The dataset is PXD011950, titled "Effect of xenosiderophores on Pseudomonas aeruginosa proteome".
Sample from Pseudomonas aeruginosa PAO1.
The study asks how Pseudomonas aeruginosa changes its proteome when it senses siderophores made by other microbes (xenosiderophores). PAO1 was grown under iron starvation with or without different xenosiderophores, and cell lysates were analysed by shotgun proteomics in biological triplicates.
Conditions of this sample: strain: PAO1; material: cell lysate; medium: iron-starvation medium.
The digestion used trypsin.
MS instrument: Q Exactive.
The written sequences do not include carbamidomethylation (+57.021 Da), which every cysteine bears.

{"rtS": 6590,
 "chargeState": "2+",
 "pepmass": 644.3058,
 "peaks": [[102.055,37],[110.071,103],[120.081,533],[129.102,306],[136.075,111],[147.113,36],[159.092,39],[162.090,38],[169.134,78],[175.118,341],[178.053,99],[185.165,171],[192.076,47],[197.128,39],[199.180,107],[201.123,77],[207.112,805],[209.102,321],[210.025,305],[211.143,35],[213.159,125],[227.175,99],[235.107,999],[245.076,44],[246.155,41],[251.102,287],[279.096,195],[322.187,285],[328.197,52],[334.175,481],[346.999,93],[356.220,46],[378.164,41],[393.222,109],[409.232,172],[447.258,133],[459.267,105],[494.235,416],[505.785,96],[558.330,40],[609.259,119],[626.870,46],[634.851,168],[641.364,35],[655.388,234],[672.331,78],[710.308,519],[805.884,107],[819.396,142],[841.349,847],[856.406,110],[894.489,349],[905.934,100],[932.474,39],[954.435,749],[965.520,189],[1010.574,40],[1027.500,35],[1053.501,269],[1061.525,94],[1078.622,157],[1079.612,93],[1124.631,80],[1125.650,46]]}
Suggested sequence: SFVLMTDGFDR (confidence 99%)
Modifications: none
Monoisotopic mass: 1286.5965 Da
Precursor mass error: +0.4 ppm
Matched intensity: 54%
Cleavages seen: 7 of 10
Neutral mass: 1286.597 Da
Peak annotations:
b2 235.107
y7 841.349
a2 207.112
y8 954.435
Imm-F 120.081
y6 710.308
b3 334.175
y4 494.235
y1 175.118
y9 1053.501
VL-CO internal 185.165
b4 447.258
VL internal 213.159
y5 609.259